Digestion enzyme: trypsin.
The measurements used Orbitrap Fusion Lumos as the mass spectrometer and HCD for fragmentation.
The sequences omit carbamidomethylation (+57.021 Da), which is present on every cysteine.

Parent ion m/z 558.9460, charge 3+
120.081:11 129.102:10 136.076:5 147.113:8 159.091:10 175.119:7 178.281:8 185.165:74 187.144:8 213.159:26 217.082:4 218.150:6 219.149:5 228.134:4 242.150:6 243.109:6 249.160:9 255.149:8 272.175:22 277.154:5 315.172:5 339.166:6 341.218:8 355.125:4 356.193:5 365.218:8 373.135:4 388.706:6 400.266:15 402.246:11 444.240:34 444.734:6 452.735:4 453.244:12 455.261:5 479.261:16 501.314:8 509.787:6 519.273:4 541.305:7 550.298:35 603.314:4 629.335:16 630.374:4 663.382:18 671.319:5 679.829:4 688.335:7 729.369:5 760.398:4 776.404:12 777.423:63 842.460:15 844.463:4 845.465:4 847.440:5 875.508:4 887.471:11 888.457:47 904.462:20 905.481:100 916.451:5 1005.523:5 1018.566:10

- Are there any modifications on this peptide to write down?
  No reportable modification.

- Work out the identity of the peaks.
  imm(F) 120.081
imm(W) 159.091
y1 175.119
a2 272.175
y6++ 315.172
y7++ 388.706
y3 400.266
y9++ 452.735
y6 629.335
y13++ 688.335
y7 776.404
y8 847.440
y9 904.462

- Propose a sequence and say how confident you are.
  WIEENVGAFGGDPKR
Chance of being right: 98%